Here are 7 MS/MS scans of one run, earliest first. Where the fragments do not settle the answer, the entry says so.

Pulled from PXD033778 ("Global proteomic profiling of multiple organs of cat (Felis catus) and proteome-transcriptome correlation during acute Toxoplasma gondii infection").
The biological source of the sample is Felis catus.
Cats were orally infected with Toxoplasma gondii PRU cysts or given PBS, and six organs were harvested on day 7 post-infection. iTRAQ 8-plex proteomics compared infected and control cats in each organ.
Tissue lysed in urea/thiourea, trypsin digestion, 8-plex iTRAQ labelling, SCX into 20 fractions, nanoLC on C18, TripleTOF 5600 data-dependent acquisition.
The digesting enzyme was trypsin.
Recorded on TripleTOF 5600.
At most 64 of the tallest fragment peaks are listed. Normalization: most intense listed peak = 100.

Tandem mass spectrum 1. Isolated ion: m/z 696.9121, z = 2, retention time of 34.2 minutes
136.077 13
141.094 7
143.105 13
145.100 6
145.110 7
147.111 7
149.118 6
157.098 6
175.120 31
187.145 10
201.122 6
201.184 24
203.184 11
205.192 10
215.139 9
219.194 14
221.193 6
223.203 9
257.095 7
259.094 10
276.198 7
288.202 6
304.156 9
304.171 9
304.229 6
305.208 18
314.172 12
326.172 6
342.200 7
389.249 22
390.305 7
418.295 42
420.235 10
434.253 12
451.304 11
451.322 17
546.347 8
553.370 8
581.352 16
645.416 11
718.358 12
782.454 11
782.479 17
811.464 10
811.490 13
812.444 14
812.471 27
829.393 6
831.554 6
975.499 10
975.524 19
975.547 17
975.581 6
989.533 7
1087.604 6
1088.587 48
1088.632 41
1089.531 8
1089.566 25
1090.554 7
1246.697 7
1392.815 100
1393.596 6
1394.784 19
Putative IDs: no confident match

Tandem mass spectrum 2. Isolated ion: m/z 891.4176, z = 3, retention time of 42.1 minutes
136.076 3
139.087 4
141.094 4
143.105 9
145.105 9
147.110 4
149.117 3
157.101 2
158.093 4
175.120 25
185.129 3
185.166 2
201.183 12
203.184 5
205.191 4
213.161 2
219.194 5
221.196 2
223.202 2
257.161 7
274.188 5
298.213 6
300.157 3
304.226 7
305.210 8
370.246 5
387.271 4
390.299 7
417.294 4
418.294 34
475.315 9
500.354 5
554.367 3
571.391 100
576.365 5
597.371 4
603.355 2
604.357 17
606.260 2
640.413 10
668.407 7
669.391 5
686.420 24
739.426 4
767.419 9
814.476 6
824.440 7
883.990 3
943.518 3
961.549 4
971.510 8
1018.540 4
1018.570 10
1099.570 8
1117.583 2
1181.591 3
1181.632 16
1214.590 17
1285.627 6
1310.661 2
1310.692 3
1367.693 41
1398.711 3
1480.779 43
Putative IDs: unassigned

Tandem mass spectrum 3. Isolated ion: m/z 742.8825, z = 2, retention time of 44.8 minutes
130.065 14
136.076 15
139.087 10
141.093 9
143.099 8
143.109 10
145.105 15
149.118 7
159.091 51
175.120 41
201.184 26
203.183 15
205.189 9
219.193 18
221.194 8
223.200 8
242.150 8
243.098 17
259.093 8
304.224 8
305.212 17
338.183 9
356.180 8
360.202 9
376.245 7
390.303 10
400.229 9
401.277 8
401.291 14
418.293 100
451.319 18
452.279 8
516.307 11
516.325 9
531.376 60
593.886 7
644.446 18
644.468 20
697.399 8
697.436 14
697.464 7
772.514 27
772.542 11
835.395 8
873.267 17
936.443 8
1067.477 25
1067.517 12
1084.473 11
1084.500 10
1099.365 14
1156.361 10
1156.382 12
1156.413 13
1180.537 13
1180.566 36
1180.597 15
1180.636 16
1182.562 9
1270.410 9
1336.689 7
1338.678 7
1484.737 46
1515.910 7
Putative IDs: {"(itraq8)-LMSSMDDLIR": "tentative, 50%"}
Ion assignments: 175.120 (y1); 305.212 (whole tag); 390.303 (a1); 401.291 (y3); 418.293 (b1); 516.307 (y4); 936.443 (y8); 1067.477 (y9); 1084.500 (b7)

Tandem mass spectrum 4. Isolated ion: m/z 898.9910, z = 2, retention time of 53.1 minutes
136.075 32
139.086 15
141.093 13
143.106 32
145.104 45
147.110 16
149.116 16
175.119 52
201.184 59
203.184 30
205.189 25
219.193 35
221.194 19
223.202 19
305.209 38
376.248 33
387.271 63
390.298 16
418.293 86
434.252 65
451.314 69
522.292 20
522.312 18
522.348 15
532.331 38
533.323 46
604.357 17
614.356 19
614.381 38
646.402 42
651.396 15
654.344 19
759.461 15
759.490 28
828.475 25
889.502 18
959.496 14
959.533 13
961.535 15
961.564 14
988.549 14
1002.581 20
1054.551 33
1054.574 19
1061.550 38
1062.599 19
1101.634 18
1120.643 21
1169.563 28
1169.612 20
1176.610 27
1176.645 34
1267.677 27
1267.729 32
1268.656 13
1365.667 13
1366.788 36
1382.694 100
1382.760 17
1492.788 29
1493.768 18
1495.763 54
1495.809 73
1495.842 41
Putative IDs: {"(itraq8)-AVEMLAQLDLFSR": "tentative, 40%", "(itraq8)-LFDDLTSSYK(itraq8)": "speculative, 20%"}
The fragments do not clearly separate these candidates.
Ion assignments (best match): 175.119 (y1); 305.209 (whole tag); 376.248 (b1); 522.312 (y4); 604.357 (b3); 1062.599 (y9); 1176.610 (y10-NH3)

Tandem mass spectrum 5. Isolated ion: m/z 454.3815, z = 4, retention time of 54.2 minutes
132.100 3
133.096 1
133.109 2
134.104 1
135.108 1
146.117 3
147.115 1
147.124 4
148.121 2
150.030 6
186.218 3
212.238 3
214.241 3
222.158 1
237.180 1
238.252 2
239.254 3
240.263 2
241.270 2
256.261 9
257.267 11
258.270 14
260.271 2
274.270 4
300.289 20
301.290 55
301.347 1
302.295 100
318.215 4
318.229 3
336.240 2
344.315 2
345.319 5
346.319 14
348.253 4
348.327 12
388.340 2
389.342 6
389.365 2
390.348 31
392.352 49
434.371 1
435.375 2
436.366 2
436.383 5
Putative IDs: not identified

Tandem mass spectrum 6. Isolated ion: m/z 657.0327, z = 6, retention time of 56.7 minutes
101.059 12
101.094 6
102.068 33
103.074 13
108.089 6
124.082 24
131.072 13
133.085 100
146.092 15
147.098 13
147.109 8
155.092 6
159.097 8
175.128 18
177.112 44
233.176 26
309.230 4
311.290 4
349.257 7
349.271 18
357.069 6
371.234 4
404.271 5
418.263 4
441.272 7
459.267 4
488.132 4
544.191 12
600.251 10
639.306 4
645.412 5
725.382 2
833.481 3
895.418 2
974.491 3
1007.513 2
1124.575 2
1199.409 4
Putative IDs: unknown

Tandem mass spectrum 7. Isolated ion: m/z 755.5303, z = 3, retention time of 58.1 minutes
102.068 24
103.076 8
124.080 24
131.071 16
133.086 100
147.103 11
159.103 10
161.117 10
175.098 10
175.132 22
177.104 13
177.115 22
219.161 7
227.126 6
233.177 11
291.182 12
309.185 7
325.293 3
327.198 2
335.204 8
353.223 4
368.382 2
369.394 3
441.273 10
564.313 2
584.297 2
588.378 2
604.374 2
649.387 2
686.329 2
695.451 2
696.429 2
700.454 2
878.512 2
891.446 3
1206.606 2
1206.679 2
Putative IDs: no peptide assigned